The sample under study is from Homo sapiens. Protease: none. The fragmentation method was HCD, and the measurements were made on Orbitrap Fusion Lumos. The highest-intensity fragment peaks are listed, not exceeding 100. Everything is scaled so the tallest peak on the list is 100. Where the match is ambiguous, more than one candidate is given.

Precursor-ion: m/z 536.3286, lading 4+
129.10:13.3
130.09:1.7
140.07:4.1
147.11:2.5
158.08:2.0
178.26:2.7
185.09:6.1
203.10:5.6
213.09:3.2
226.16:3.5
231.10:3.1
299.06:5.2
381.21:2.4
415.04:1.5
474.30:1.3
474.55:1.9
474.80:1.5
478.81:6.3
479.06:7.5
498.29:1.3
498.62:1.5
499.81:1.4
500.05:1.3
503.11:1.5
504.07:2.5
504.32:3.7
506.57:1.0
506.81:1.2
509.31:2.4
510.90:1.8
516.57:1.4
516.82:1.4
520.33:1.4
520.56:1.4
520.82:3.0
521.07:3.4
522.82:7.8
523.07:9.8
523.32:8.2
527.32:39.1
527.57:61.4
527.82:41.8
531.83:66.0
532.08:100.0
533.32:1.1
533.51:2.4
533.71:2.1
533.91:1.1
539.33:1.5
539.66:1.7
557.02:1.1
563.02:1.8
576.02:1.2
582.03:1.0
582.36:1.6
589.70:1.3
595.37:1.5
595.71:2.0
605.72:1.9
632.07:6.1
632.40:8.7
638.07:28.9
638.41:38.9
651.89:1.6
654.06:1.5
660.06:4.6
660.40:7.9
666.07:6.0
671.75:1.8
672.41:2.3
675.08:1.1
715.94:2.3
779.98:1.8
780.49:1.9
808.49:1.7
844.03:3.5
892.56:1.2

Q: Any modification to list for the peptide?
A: Modifications to report: none.

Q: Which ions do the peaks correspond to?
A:
147.11: y1+ +K
381.21: y3+ +SF
509.31: y4+ +K
651.89: y10++
715.94: y11++ +K
779.98: y12++ +K
520.33: y12+++
844.03: y13++ +K
563.02: y13+++
605.72: y14+++ +K
638.07: y15+++ +P
478.81: y15++++
671.75: y16+++ +T
504.07: y16++++
231.10: b2+ +ET
666.07: b16+++
129.10: y1-H2O+
130.09: y1-NH3+
213.09: b2-H2O+
808.49: b13-H2O++
203.10: a2+
531.83: precursor-H2O++++
532.08: precursor-NH3++++
226.16: PK internal
479.06: y15++++ M+1
504.32: y16++++ M+1
638.41: y15+++ M+1
780.49: y12++ M+1

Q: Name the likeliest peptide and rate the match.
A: ETPKKKKKRFSFKKSFK
Assignment confidence: secure, 99%